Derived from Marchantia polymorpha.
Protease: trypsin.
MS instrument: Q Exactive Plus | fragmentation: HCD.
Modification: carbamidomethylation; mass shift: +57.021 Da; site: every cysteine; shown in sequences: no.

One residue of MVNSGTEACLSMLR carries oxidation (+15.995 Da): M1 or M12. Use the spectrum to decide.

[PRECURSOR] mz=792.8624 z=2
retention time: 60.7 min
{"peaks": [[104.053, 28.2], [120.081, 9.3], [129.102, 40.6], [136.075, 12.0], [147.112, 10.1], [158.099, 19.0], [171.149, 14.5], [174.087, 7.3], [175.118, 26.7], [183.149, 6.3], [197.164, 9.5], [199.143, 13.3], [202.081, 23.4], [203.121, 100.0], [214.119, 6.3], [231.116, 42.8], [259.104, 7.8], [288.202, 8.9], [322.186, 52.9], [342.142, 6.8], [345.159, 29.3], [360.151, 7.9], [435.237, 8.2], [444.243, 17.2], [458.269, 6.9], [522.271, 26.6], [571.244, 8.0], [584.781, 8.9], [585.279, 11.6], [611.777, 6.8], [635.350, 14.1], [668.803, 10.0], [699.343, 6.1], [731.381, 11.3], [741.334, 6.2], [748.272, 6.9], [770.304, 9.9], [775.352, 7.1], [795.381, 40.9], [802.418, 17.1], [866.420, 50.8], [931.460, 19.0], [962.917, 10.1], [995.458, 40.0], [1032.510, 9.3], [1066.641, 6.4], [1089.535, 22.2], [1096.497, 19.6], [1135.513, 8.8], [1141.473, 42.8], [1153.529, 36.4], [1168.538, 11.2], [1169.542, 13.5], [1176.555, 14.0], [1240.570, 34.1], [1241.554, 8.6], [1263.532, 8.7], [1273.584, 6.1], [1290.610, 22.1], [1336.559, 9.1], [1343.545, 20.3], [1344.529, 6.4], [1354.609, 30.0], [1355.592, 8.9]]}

The ions b2+ at 231.116, y6+ at 795.381 and y7+ at 866.420 fit M12 and not M1. The modification lies on M12, hence MVNSGTEACLSM(ox)LR.

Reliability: 0.99
Fragment matches:
104.05 → imm. M
174.09 → internal NS-CO
175.12 → y1+
202.08 → internal NS
203.12 → a2+
214.12 → internal VN
231.12 → b2+
259.10 → internal NSG
288.20 → y2+
345.16 → b3+
360.15 → internal NSGT
435.24 → y3+
458.27 → y4-CH4SO+
522.27 → y4+
611.78 → y11-H2O++
635.35 → y5+
668.80 → y12-H2O++
731.38 → y6-CH4SO+
795.38 → y6+
802.42 → y7-CH4SO+
866.42 → y7+
931.46 → y8-CH4SO+
995.46 → y8+
1032.51 → y9-CH4SO+
1089.54 → y10-CH4SO+
1096.50 → y9+
1135.51 → y10-H2O+
1153.53 → y10+
1240.57 → y11+
1290.61 → y12-CH4SO+
1354.61 → y12+